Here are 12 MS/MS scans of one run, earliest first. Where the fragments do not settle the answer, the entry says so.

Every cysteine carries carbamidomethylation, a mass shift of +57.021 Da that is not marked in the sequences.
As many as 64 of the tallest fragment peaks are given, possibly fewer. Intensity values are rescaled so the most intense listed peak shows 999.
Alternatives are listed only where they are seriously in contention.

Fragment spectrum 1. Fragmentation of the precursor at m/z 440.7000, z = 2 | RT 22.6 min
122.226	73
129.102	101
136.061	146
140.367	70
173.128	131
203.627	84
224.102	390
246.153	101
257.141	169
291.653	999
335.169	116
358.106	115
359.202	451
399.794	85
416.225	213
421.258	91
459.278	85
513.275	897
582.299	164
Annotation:
y3 359.202
y4 416.225
y5 513.275
y5^2+ 257.141
y6-98 582.299
y6-98^2+ 291.653
y7-98^2+ 335.169
a2 173.128
Peptide: LSS(+79.97)PGPSR (confident, 98%)

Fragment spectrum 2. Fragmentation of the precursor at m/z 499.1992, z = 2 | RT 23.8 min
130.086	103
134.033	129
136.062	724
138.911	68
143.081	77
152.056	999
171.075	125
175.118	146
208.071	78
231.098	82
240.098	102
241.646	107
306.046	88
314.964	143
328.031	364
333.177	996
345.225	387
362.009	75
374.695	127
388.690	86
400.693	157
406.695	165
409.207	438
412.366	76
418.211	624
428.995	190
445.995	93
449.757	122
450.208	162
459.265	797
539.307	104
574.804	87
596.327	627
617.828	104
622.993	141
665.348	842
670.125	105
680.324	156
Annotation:
y1 175.118
y3 345.225
y4^2+ 241.646
y5 539.307
y6 596.327
y7-98 665.348
y7-98^2+ 333.177
y8-98^2+ 406.695
b2-64 171.075
parent-98^2+ 450.208
Peptide: SM(+15.99)S(+79.97)GGHGLR (confident, 98%)

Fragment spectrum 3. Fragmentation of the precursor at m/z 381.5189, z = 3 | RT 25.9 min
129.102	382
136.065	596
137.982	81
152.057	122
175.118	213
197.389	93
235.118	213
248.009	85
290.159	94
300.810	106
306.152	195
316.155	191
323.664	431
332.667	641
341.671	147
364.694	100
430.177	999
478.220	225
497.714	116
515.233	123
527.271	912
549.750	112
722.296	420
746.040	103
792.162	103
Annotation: -
Peptide: unassigned

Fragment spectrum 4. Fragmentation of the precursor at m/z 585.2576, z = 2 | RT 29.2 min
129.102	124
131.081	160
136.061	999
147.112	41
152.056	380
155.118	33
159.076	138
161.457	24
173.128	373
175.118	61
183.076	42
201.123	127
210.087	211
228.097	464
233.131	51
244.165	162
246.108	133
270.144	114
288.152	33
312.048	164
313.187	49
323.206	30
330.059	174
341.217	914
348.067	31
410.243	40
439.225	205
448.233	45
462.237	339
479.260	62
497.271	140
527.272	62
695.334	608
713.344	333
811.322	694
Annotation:
y1 147.112
y2 244.165
y3 341.217
y7 811.322
b2 159.076
b3 246.108
y1-18 129.102
y3-18 323.206
y4-98 410.243
y5-98 497.271
y7-98 713.344
b3-18 228.097
a2 131.081
int. SL-28 173.128
int. SL 201.123
Peptide: ASSLSESS(+79.97)PPK (leaning, 80%); ASSLSES(+79.97)SPPK (doubtful, 15%)
The site of the modification is ambiguous.

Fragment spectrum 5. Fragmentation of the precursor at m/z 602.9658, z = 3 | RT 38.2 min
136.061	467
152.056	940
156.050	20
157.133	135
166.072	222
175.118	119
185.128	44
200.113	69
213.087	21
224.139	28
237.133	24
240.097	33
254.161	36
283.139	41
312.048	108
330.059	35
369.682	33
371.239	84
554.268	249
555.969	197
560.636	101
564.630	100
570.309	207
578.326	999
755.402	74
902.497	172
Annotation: -
Peptide: unassigned

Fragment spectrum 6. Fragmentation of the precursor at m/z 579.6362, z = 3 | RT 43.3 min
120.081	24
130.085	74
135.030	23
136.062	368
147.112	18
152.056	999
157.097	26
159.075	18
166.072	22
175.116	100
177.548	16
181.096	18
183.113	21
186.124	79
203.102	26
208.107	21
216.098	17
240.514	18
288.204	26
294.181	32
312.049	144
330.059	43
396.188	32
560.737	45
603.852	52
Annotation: -
Peptide: no reliable match

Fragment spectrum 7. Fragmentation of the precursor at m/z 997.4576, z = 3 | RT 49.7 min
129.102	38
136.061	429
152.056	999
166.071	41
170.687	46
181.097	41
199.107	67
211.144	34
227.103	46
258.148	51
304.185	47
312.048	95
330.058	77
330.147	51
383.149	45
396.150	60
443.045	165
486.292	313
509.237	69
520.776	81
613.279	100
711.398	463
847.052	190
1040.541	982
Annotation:
y4 486.292
y6 711.398
y9 1040.541
y9^2+ 520.776
b2 258.148
b5 613.279
y1-18 129.102
int. PT-18 181.097
int. PT 199.107
int. IP 211.144
int. EP 227.103
int. PTM 330.147
Peptide: KEEPEPETEAVS(+79.97)SSQEIPTMPQPIEK (doubtful, 20%); KEEPEPETEAVSS(+79.97)SQEIPTMPQPIEK (doubtful, 15%); KEEPEPETEAVSSS(+79.97)QEIPTMPQPIEK (doubtful, 15%); KEEPEPET(+79.97)EAVSSSQEIPTMPQPIEK (doubtful, 10%); other (tentative, 40%)
The site of the modification is ambiguous.

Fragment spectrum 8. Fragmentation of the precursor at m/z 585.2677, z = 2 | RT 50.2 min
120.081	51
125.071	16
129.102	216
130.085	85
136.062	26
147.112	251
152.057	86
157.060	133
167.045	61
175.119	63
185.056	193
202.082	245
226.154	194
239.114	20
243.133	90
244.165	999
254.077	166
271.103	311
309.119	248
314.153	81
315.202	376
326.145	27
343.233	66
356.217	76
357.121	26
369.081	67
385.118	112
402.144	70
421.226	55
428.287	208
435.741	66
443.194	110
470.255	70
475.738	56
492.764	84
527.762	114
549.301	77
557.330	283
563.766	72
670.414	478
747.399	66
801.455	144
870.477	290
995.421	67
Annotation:
y1 147.112
y2 244.165
y3 315.202
y4 428.287
y5 557.330
y6 670.414
y7 801.455
b2 202.082
b3 369.081
y1-18 129.102
y1-17 130.085
y2-18 226.154
y8-98 870.477
y8-98^2+ 435.741
y9-98^2+ 492.764
b2-17 185.056
b3-98 271.103
b4-98 402.144
int. LE 243.133
int. LEL 356.217
Peptide: SNS(+79.97)MLELAPK (confident, 99%)

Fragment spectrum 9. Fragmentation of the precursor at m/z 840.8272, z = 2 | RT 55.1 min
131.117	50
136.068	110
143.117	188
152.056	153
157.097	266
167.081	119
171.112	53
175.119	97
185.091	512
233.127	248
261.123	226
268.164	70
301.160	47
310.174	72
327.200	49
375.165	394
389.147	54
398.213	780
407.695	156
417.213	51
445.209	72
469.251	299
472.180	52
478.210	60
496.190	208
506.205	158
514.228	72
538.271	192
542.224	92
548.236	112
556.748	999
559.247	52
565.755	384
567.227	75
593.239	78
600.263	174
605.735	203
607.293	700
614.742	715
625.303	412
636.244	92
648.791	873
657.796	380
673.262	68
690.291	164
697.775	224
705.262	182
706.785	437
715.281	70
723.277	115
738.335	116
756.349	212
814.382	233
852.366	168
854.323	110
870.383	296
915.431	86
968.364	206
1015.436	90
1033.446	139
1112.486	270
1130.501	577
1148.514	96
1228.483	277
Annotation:
y1 175.119
y4 496.190
y5 567.227
b2 171.112
b3 268.164
y3-98 301.160
y4-98 398.213
y5-98 469.251
y6-98 636.244
y7-98 723.277
y8-98 854.323
y9-98 968.364
y11-98 1228.483
y11-98^2+ 614.742
y13-98^2+ 706.785
a2 143.117
int. PYN 375.165
int. PSPY 445.209
int. PYNM 506.205
int. PSPYN 559.247
int. PYNMS 593.239
int. PSPYNM 690.291
Peptide: GLPSPYNMSS(+79.97)APGS(+79.97)R (tentative, 60%); GLPSPYNMS(+79.97)SAPGS(+79.97)R (tentative, 40%)
The site of the modification is ambiguous.

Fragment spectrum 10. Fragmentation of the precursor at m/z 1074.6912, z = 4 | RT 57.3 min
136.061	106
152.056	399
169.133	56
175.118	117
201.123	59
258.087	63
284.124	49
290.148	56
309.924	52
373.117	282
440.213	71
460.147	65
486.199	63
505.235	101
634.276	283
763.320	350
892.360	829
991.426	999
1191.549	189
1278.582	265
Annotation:
y1 175.118
y2 290.148
y4 505.235
y5 634.276
y6 763.320
y7 892.360
y8 991.426
y10 1191.549
y11 1278.582
b2 201.123
int. PCD 373.117
int. PCDL 486.199
Peptide: LSSSEETESTQCCPGSPVAQTES(+79.97)PCDLSSIVEEENTDR (doubtful, 25%); LSSSEETESTQCCPGS(+79.97)PVAQTESPCDLSSIVEEENTDR (doubtful, 25%); LSS(+79.97)SEETESTQCCPGSPVAQTESPCDLSSIVEEENTDR (doubtful, 10%); LSSS(+79.97)EETESTQCCPGSPVAQTESPCDLSSIVEEENTDR (doubtful, 5%); other (doubtful, 35%)
The site of the modification is ambiguous.

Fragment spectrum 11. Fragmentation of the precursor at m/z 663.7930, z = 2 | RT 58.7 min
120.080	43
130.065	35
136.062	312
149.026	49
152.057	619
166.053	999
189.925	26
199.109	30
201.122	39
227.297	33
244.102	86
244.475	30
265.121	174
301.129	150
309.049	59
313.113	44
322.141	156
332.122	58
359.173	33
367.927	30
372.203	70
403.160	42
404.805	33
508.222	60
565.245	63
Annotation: -
Peptide: no confident match

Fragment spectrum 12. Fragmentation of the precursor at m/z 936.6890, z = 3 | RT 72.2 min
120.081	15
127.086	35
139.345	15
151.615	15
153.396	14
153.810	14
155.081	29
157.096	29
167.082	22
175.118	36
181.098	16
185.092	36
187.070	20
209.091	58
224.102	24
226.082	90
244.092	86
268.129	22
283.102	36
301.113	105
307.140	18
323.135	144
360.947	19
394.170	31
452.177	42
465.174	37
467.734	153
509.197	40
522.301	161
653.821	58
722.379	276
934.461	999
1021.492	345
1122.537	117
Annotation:
y1 175.118
y4 522.301
y6 722.379
y8 934.461
y8^2+ 467.734
y9 1021.492
y10 1122.537
y12^2+ 653.821
b2 209.091
b3 323.135
b4 452.177
b5 509.197
a2 181.098
int. GP-28 127.086
int. GP 155.081
int. PS-28 157.096
int. PS-18 167.082
int. PS 185.092
int. EG 187.070
int. NE-18 226.082
int. NE 244.092
int. NEG-18 283.102
int. NEG 301.113
imm. F 120.081
Peptide: (-17.03)-QPNEGS(+79.97)SS(+79.97)QEEEGPSTSPDAESLFR (doubtful, 25%); (-17.03)-QPNEGS(+79.97)S(+79.97)SQEEEGPSTSPDAESLFR (doubtful, 25%); (-17.03)-QPNEGSS(+79.97)S(+79.97)QEEEGPSTSPDAESLFR (doubtful, 20%); (-17.03)-QPNEGS(+79.97)SSQEEEGPS(+79.97)TSPDAESLFR (doubtful, 5%); other (doubtful, 25%)
The site of the modification is ambiguous.

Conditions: Sample organism: Homo sapiens. Sample conditions: material: cancer cell line. The digest was prepared with trypsin. Instrument of acquisition: Q Exactive Plus.